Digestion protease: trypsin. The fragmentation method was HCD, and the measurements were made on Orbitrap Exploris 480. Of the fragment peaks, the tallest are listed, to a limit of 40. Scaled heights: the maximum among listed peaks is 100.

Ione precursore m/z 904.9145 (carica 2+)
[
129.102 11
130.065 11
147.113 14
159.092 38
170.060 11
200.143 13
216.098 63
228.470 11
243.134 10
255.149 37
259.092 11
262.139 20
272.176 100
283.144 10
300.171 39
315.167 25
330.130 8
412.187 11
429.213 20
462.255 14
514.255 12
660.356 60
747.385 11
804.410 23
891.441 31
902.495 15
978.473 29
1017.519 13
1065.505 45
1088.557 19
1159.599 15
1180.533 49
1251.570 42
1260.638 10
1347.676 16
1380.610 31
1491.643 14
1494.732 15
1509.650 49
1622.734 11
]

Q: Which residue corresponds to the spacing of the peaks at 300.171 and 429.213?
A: With a residue mass of 129.043, glutamate (E) matches the gap of 129.042.

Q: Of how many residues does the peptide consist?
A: Peptide length = 17 residues.

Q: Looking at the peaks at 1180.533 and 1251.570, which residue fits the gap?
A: The two peaks differ by 71.037; this matches alanine (A), residue mass 71.037.

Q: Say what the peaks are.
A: 147.113 (y1), 262.139 (y2), 462.255 (y4), 660.356 (y6), 747.385 (y7), 804.410 (y8), 891.441 (y9), 978.473 (y10), 1065.505 (y11), 1180.533 (y12), 1251.570 (y13), 1380.610 (y14), 1509.650 (y15), 1622.734 (y16), 300.171 (b2), 429.213 (b3), 129.102 (y1-18), 1491.643 (y15-18), 272.176 (a2), 243.134 (internal LE), 259.092 (internal EE), 330.130 (internal EEA), 159.092 (Imm-W)

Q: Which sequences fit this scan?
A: WLEEADSSSGSPTSIDK, probability 0.99
Likely also present: SQVFSTAADGQTQVEIK, 2+, precursor 904.96. Ions: 216.098 (b2), 315.167 (b3), 902.495 (y8), 1017.519 (y9), 1088.557 (y10), 1159.599 (y11), 1260.638 (y12), 1347.676 (y13)